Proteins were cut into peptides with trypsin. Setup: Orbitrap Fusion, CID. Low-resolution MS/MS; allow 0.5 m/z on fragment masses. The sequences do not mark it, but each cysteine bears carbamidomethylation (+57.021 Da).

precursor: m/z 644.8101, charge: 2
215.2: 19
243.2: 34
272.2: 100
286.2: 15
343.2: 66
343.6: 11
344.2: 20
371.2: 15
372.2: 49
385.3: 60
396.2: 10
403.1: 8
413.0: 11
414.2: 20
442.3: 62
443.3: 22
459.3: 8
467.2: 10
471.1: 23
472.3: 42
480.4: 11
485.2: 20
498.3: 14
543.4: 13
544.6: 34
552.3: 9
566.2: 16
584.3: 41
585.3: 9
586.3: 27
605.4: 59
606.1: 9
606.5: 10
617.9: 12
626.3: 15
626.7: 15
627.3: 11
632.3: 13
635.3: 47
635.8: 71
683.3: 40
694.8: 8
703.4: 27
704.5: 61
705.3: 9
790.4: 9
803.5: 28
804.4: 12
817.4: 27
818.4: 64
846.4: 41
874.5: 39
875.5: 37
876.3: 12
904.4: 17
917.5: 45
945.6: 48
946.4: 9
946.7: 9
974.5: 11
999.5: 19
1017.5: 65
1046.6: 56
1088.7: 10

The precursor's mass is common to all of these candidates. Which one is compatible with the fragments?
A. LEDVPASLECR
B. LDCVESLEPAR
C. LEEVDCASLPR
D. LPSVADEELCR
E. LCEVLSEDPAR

The answer is C, LEEVDCASLPR. A count of matched b and y ions gives 2 for A, 6 for B, 16 for C, 0 for D and 4 for E.

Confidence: firm
Labelled peaks: {"y2": 272.2, "p-H2O 2+": 635.8, "b9": 1017.5, "y7": 818.4, "y3": 385.3, "y9": 1046.6, "b3": 372.2, "y8": 917.5, "y4": 472.3, "b2": 243.2, "b5": 586.3, "b7": 817.4, "y6": 703.4, "b4": 471.1, "a2": 215.2, "b9-H2O": 999.5, "b8": 904.4, "y5": 543.4, "y8 2+": 459.3}